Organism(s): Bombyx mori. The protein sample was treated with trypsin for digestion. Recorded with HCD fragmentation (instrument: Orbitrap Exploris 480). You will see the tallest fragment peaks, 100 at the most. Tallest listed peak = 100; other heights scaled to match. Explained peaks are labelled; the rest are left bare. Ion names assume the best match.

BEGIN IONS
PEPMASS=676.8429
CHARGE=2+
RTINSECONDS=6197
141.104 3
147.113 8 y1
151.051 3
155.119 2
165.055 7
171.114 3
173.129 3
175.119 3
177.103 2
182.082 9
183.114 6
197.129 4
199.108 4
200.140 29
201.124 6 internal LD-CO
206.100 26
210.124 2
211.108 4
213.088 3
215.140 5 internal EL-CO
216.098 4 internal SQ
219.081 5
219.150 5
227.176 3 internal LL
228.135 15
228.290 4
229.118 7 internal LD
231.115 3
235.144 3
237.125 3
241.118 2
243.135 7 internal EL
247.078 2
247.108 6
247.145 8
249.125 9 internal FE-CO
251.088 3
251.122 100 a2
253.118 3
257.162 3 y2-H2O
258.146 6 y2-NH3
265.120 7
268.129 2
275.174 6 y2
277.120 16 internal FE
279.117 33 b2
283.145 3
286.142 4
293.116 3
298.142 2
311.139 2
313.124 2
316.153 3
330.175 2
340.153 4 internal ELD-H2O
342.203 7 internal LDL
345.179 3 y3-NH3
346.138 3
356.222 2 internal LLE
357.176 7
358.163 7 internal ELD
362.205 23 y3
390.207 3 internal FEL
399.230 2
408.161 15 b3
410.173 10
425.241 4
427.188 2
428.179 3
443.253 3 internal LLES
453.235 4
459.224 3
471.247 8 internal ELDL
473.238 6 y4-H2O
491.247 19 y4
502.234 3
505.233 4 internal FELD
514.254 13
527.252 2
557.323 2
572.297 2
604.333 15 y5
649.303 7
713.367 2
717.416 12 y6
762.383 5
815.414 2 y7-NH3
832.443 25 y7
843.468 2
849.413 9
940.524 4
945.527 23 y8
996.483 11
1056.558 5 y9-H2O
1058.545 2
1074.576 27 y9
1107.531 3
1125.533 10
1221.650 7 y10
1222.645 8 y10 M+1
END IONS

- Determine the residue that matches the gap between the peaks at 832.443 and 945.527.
  A difference of 113.084 is observed; it matches leucine or isoleucine (L/I), residue mass 113.084.

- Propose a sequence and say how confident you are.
  MFELDLLESQK
Certainty: 0.99

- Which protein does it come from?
  L-type lectin-like domain-containing protein (101742130, A0A8R2AV13), residues 256 to 266.

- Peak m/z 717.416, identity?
  Ion y6 is the peak at m/z 717.416: the last 6 residues (LLESQK), charge 1+.